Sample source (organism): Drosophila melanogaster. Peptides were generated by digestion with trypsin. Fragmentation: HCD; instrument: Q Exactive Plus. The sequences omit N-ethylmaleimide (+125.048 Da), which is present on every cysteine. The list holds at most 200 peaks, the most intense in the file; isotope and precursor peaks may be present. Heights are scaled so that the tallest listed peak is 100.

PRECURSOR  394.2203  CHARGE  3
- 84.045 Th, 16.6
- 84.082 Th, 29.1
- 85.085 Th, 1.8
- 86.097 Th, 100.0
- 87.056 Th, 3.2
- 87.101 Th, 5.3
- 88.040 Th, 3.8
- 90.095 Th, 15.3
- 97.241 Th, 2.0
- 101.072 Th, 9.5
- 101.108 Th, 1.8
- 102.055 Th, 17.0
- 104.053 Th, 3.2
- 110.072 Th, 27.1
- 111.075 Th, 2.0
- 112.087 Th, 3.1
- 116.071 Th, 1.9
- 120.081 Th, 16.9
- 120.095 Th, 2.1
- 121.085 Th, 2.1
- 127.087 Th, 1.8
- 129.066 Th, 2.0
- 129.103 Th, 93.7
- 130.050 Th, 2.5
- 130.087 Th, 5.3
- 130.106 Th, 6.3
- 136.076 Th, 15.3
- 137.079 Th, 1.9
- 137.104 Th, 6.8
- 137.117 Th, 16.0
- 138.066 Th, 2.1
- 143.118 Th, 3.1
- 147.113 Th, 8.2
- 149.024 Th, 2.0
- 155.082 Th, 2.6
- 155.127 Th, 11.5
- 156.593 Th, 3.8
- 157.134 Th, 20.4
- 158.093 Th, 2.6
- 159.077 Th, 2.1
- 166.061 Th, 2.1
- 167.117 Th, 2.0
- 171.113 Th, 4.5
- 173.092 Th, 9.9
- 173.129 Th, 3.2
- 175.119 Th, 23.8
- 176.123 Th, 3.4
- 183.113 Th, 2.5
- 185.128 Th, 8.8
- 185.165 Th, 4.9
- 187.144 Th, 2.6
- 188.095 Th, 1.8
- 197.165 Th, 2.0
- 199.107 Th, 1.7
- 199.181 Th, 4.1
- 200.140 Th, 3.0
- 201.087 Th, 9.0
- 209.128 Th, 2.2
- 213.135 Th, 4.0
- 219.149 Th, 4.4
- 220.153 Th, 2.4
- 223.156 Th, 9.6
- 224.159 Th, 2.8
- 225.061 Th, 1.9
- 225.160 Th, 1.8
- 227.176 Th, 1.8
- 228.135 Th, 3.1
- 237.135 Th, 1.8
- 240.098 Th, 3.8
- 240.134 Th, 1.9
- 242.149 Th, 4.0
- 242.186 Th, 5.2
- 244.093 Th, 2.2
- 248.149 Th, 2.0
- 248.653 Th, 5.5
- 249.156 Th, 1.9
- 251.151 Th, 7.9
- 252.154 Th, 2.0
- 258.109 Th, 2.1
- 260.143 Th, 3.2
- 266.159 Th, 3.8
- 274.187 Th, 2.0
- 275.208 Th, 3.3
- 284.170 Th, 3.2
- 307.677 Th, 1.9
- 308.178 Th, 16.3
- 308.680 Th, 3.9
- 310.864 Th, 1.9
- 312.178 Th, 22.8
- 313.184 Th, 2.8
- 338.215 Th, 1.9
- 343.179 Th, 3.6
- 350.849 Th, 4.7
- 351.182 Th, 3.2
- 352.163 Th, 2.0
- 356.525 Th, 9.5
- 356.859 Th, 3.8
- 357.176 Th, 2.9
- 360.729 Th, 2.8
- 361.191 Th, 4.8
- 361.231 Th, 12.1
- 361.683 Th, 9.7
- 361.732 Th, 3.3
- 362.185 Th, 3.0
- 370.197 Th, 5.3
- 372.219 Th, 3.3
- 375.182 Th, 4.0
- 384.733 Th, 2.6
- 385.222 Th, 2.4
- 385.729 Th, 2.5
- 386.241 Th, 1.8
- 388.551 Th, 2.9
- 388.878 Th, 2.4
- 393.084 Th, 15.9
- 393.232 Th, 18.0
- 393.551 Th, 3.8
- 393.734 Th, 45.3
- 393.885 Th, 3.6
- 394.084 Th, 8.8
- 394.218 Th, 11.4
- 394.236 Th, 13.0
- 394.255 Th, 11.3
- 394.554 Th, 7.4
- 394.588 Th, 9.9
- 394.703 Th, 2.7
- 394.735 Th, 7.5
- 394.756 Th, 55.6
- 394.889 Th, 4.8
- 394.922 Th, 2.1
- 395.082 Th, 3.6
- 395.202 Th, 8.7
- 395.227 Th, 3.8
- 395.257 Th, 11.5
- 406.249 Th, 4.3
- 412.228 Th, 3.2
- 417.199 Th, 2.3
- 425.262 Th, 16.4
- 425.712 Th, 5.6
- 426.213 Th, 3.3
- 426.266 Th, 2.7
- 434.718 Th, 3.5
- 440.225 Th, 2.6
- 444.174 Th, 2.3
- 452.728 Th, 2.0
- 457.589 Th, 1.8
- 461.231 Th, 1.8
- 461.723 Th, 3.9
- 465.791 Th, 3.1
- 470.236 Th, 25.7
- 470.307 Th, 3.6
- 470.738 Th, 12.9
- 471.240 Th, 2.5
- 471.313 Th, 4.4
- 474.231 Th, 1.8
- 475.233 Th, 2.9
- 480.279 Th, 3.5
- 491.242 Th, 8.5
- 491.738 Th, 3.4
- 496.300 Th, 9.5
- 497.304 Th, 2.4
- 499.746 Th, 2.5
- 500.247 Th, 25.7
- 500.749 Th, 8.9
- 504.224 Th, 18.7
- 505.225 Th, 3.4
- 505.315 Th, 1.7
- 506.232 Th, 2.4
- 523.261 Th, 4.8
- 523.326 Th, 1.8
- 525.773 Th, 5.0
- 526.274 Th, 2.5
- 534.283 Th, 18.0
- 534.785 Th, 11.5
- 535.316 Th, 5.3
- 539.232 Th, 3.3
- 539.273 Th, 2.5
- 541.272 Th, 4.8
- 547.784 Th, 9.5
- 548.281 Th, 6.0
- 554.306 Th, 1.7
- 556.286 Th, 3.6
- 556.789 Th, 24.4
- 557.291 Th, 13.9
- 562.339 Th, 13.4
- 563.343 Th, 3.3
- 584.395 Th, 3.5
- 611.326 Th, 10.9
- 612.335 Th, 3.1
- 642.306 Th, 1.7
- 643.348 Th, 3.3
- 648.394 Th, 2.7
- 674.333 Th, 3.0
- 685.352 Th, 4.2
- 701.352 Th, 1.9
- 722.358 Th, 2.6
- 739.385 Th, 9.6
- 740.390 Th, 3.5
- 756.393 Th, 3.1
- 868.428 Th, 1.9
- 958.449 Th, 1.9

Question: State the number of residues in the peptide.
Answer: 10 residues in total.

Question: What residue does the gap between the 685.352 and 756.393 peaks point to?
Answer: The gap is 71.041, which matches alanine (A), residue mass 71.037.

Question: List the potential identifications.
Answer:
1. LKAEQDAIHR - 0.99

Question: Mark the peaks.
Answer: y1 +R = 175.119, y2 +H = 312.178, y2^2+ = 156.593, y3 +I = 425.262, y3^2+ = 213.135, y4 +A = 496.300, y4^2+ = 248.653, y5 +D = 611.326, y6 +Q = 739.385, y6^2+ = 370.197, y7 +E = 868.428, y7^2+ = 434.718, y8^2+ +A = 470.236, y9^2+ +K = 534.283, y9^3+ = 356.525, b2 +LK = 242.186, b6 = 685.352, b6^2+ = 343.179, b7 +A = 756.393, y1-17 = 158.093, y6-17 = 722.358, y6-18^2+ = 361.191, y6-17^2+ = 361.683, y7-18^2+ = 425.712, y8-18^2+ = 461.231, y8-17^2+ = 461.723, y9-17^2+ = 525.773, p^3+ = 394.218, int. AEQD = 444.174, imm. E-18 = 84.045, imm. K-17 = 84.082, imm. L/I = 86.097, imm. D = 88.040, imm. Q = 101.072, imm. K = 101.108, imm. E = 102.055, imm. H = 110.072, imm. R-17 = 112.087, imm. K-17 iso1 = 85.085, imm. L/I iso1 = 87.101, imm. H iso1 = 111.075, y1 iso1 = 176.123, y4^2+ iso1 = 249.156, y2 iso1 = 313.184, y9^3+ iso1 = 356.859, y6-17^2+ iso1 = 362.185, p^3+ iso1 = 394.554, y7-18^2+ iso1 = 426.213, y3 iso1 = 426.266, y8^2+ iso1 = 470.738, y8^2+ iso2 = 471.240, y4 iso1 = 497.304, y9-17^2+ iso1 = 526.274, y9^2+ iso1 = 534.785, y5 iso1 = 612.335, y6 iso1 = 740.390